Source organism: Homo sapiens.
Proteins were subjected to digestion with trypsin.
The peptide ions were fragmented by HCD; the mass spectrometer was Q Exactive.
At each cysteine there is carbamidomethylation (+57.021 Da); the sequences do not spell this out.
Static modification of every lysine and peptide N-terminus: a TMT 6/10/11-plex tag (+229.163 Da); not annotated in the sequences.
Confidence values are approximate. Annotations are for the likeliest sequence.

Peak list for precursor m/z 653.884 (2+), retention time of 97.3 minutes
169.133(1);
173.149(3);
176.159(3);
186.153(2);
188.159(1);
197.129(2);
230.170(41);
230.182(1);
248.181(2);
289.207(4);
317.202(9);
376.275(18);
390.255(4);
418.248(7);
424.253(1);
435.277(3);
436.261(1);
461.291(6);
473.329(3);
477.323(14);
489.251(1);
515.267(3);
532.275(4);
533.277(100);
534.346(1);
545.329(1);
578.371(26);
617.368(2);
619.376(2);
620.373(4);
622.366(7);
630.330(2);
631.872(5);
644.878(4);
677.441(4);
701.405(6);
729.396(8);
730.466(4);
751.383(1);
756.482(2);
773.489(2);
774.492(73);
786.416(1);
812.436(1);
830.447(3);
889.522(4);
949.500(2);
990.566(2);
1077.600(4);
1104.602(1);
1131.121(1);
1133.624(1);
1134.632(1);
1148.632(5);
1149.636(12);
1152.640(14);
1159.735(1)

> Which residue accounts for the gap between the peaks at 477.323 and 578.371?
Gap 101.048: threonine (T), residue mass 101.048.

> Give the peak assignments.
y1 = 376.275; y2 = 477.323; y3 = 578.371; y4 = 677.441; y5 = 774.492; y6 = 889.522; y7 = 990.566; b1 = 317.202; b2 = 418.248; b3 = 533.277; b4 = 630.330; b5 = 729.396; b6 = 830.447; y5-H2O = 756.482; y6-H2O++ = 436.261; b3-H2O = 515.267; b6-H2O = 812.436; a1 = 289.207; a2 = 390.255; a5 = 701.405; precursor-H2O++ = 644.878; internal-PV-CO = 169.133; internal-PV = 197.129; intact tag = 230.170

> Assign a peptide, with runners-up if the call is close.
STDPVTTK
Estimated probability: 99%
Next best: none

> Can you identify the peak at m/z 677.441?
Assignment for m/z 677.441: y4, i.e. the last 4 residues (VTTK), charge 1+.

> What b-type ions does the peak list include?
b1, b2, b3, b4, b5 and b6.